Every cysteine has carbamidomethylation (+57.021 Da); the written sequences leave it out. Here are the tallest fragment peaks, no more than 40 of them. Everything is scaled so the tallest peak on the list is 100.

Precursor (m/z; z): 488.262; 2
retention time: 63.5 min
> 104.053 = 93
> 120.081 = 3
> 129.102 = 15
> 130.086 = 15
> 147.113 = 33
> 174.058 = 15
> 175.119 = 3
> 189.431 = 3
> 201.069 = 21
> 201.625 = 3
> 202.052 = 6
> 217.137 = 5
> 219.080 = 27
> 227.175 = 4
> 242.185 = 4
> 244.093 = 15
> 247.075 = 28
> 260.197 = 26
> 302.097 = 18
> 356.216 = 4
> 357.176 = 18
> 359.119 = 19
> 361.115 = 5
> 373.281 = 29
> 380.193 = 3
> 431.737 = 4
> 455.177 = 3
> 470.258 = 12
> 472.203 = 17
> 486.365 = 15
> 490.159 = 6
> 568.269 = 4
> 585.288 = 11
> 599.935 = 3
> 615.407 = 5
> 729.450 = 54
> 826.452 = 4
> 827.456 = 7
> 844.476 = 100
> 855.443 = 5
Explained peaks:
104.05: Imm-M
129.10: y1-H2O
130.09: y1-NH3
147.11: y1
219.08: a2
227.18: internal IL
242.19: y2-H2O
244.09: internal NE
247.08: b2
260.20: y2
356.22: internal EIL
357.18: internal NEI
359.12: internal DNE
361.12: b3
373.28: y3
470.26: internal NEIL
472.20: internal DNEI
486.37: y4
490.16: b4
615.41: y5
729.45: y6
827.46: y7-NH3
844.48: y7
Candidate sequences:
- MDNEILLK (0.99)
PTMs: none
Calculated mass: 974.5107 Da
Matched intensity: 83%
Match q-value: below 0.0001
From protein: RNA-binding protein (BSQ49_00020, A0A3Q8CRV4)
Species: Liquorilactobacillus hordei
Neutral mass: 974.509 Da

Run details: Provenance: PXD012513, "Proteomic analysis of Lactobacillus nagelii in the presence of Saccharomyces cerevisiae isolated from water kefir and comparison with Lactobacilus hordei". Sample details: organism: Liquorilactobacillus hordei; strain: TMW 1.1822; material: whole culture cells; treatment: none (single culture); time: 10 hour; medium: water kefir medium. Proteins were proteolysed with trypsin. Mass spectrometer: Q Exactive HF. Fragmentation method: HCD.